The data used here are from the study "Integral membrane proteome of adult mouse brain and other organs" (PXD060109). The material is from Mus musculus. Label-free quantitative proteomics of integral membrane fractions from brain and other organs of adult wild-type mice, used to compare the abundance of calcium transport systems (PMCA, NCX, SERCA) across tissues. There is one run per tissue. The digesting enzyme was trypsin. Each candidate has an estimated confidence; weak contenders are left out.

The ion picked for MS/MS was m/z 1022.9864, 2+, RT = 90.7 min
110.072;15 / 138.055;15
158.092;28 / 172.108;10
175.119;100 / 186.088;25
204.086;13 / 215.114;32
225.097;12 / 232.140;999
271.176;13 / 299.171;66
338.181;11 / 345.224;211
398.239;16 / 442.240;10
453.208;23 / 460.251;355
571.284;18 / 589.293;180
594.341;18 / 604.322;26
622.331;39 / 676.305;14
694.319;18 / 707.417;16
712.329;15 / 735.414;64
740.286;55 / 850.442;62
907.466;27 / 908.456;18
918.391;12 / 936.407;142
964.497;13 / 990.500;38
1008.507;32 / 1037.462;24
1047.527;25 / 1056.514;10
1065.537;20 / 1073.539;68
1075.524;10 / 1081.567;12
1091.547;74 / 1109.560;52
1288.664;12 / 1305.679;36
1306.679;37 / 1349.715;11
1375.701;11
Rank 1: NALVSHLDGTTPVC(+47.98)EDIGR [0.90]
Modifications: trioxidation on C14 | Theoretical neutral mass: 2043.9531 Da | Intensity explained: 90% | Bonds covered: 15 of 18 | Protein match: Cytochrome b-c1 complex subunit 1, mitochondrial (Uqcrc1, Q9CZ13) | Location: 397-415 | Organism: Mus musculus | Measured neutral mass: 2043.958 Da
Peak annotations:
175.119 → y_1
232.140 → y_2
345.224 → y_3
460.251 → y_4
589.293 → y_5
740.286 → y_6
936.407 → y_8
1037.462 → y_9
186.088 → b_2
299.171 → b_3
398.239 → b_4
622.331 → b_6
735.414 → b_7
850.442 → b_8
907.466 → b_9
1008.507 → b_10
1109.560 → b_11
1305.679 → b_13
215.114 → y_2-NH3
442.240 → y_4-H2O
571.284 → y_5-H2O
918.391 → y_8-H2O
604.322 → b_6-H2O
990.500 → b_10-H2O
1091.547 → b_11-H2O
158.092 → a_2
271.176 → a_3
707.417 → a_7
1081.567 → a_11
225.097 → internal-SH
338.181 → internal-SHL
453.208 → internal-SHLD
110.072 → imm(H)
1306.679 → b_13 13C